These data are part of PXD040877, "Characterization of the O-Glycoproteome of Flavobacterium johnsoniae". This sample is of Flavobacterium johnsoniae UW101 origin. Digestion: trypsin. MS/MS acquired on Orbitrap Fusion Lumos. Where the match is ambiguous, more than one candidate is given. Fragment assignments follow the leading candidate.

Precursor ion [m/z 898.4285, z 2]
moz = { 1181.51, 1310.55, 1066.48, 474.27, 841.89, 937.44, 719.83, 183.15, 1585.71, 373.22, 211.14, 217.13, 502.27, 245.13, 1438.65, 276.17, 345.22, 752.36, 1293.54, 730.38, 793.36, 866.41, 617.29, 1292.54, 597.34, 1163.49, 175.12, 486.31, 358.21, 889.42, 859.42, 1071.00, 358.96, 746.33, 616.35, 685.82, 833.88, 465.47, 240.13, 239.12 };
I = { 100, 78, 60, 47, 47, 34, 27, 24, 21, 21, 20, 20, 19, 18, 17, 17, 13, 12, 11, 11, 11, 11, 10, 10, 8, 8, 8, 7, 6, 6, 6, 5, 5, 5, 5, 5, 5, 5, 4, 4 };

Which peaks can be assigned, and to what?
175.12 → y1
345.22 → y3
474.27 → y4
752.36 → y6
866.41 → y7
937.44 → y8
1066.48 → y9
1181.51 → y10
1310.55 → y11
1438.65 → y12
719.83 → y12++
1585.71 → y13
793.36 → y13++
841.89 → y14++
211.14 → b2
358.21 → b3
486.31 → b4
730.38 → b6
859.42 → b7
1163.49 → y10-H2O
1292.54 → y11-H2O
597.34 → b5-H2O
183.15 → a2
889.42 → precursor-H2O++
217.13 → int PF-CO
245.13 → int PF
276.17 → int FK
373.22 → int PFK
502.27 → int PFKE
617.29 → int PFKEN(+0.98)
746.33 → int PFKEN(+0.98)E
1293.54 → y11-H2O iso1

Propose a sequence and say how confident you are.
IPFKEN(+0.98)EANYDEGLR
Confidence: 0.99

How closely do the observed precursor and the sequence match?
m/z calculated: 898.4285. Resulting error: 0.0 ppm.

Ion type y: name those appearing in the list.
y1, y3, y4, y6, y7, y8, y9, y10, y11, y12, y13 and y14.

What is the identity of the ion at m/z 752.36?
m/z 752.36 is labelled y6, which refers to the last 6 residues (YDEGLR), charge 1+.

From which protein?
Uncharacterized protein (Fjoh_0601, A5FMD1), residues 672 to 686.